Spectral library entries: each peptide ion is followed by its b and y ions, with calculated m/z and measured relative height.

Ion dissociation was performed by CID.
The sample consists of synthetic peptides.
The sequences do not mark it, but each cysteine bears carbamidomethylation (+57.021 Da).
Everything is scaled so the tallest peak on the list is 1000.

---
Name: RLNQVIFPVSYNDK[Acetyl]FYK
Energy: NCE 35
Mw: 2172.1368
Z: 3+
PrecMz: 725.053
ms2:
  - [306.185, 40, "b5++"]
  - [310.176, 80, "y2"]
  - [362.727, 180, "b6++"]
  - [428.714, 30, "y6++"]
  - [436.261, 230, "b7++"]
  - [457.245, 160, "y3"]
  - [484.787, 260, "b8++"]
  - [510.245, 120, "y7++"]
  - [512.294, 70, "b4"]
  - [534.322, 210, "b9++"]
  - [553.761, 240, "y8++"]
  - [577.838, 260, "b10++"]
  - [603.295, 10, "y9++"]
  - [611.362, 270, "b5"]
  - [627.350, 80, "y4"]
  - [651.822, 940, "y10++"]
  - [659.369, 90, "b11++"]
  - [716.391, 250, "b12++"]
  - [742.377, 120, "y5"]
  - [773.904, 50, "b13++"]
  - [781.898, 30, "y12++"]
  - [831.432, 10, "y13++"]
  - [856.420, 280, "y6"]
  - [858.957, 160, "b14++"]
  - [871.515, 1000, "b7"]
  - [932.491, 300, "b15++"]
  - [1014.023, 550, "b16++"]
  - [1019.483, 310, "y7"]
  - [1067.636, 110, "b9"]
  - [1106.515, 380, "y8"]
  - [1154.668, 20, "b10"]
  - [1205.584, 130, "y9"]
  - [1302.636, 300, "y10"]
  - [1449.705, 70, "y11"]

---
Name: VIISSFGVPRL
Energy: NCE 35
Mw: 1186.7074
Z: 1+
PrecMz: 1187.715
ms2:
  - [385.256, 80, "y3"]
  - [413.276, 20, "b4"]
  - [484.324, 20, "y4"]
  - [541.346, 190, "y5"]
  - [647.376, 20, "b6"]
  - [688.414, 180, "y6"]
  - [704.398, 130, "b7"]
  - [775.446, 220, "y7"]
  - [803.466, 120, "b8"]
  - [862.478, 140, "y8"]
  - [975.562, 110, "y9"]
  - [1056.620, 1000, "b10"]
  - [1088.646, 40, "y10"]

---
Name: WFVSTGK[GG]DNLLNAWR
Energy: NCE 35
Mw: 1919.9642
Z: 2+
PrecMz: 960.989
ms2:
  - [334.155, 370, "b2"]
  - [361.198, 270, "y2"]
  - [432.235, 390, "y3"]
  - [433.223, 300, "b3"]
  - [518.248, 10, "b8++"]
  - [520.255, 40, "b4"]
  - [546.278, 1000, "y4"]
  - [575.270, 20, "b9++"]
  - [621.303, 50, "b5"]
  - [622.331, 50, "y9++"]
  - [650.841, 110, "y10++"]
  - [659.362, 750, "y5"]
  - [678.325, 40, "b6"]
  - [688.354, 40, "b11++"]
  - [701.365, 210, "y11++"]
  - [744.881, 800, "y12++"]
  - [772.446, 310, "y6"]
  - [780.894, 10, "b13++"]
  - [794.416, 950, "y13++"]
  - [867.950, 230, "y14++"]
  - [873.934, 140, "b14++"]
  - [886.489, 770, "y7"]
  - [920.462, 340, "b7"]
  - [1001.516, 830, "y8"]
  - [1035.489, 320, "b8"]
  - [1149.532, 80, "b9"]
  - [1243.654, 260, "y9"]
  - [1262.616, 270, "b10"]
  - [1300.676, 900, "y10"]
  - [1375.700, 370, "b11"]
  - [1401.723, 520, "y11"]
  - [1488.755, 800, "y12"]
  - [1489.743, 760, "b12"]
  - [1560.781, 200, "b13"]
  - [1587.824, 160, "y13"]
  - [1746.860, 210, "b14"]

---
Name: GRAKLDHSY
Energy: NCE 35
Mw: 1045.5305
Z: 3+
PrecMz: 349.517
ms2:
  - [182.081, 158, "y1"]
  - [207.135, 13, "b4++"]
  - [214.130, 26, "b2"]
  - [263.677, 66, "b5++"]
  - [269.113, 197, "y2"]
  - [285.167, 26, "b3"]
  - [317.645, 92, "y5++"]
  - [321.190, 26, "b6++"]
  - [389.720, 737, "b7++"]
  - [406.172, 13, "y3"]
  - [413.262, 132, "b4"]
  - [417.211, 39, "y7++"]
  - [433.236, 1000, "b8++"]
  - [521.199, 53, "y4"]
  - [634.283, 26, "y5"]
  - [641.373, 39, "b6"]